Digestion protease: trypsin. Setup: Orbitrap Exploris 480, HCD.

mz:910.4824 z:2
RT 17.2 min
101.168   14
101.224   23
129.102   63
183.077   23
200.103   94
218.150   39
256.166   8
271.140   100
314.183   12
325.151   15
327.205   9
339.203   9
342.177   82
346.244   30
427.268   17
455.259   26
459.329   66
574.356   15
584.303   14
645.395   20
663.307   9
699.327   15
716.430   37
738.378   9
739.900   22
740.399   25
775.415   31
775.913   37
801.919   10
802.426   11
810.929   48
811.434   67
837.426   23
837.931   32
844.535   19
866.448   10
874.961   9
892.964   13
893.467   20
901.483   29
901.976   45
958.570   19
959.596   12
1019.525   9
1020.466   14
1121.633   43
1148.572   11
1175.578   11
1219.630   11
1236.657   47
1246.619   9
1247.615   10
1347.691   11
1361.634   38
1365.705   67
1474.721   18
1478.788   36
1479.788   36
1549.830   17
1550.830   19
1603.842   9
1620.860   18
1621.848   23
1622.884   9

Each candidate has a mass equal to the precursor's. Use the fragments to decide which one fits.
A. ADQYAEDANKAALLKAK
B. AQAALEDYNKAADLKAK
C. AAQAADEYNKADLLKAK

Answer: B, AQAALEDYNKAADLKAK. Totals of matched b and y ions: 8 for A, 30 for B and 14 for C.

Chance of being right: 0.99
Labelled peaks: {"129.102": "y1-H2O", "183.077": "b2-NH3", "200.103": "b2", "218.150": "y2", "256.166": "AAL internal", "271.140": "b3", "314.183": "a4", "325.151": "b4-NH3", "342.177": "b4", "346.244": "y3", "427.268": "a5", "455.259": "b5", "459.329": "y4", "574.356": "y5", "584.303": "b6", "645.395": "y6", "699.327": "b7", "716.430": "y7", "739.900": "y13(2+)", "740.399": "y13(2+) M+1", "775.415": "y14(2+)", "775.913": "y14(2+) M+1", "801.919": "b15(2+)", "802.426": "y15-NH3(2+)", "810.929": "y15(2+)", "811.434": "y15(2+) M+1", "837.426": "b16(2+)", "837.931": "b16(2+) M+1", "844.535": "y8", "866.448": "y16-NH3(2+)", "874.961": "y16(2+)", "901.483": "precursor-H2O(2+)", "901.976": "precursor-NH3(2+)", "958.570": "y9", "1121.633": "y10", "1175.578": "b11", "1219.630": "y11-NH3", "1236.657": "y11", "1246.619": "b12", "1247.615": "b12 M+1", "1347.691": "y12-H2O", "1361.634": "b13", "1365.705": "y12", "1474.721": "b14", "1478.788": "y13", "1479.788": "y13 M+1", "1549.830": "y14", "1550.830": "y14 M+1", "1603.842": "y15-NH3", "1620.860": "y15"}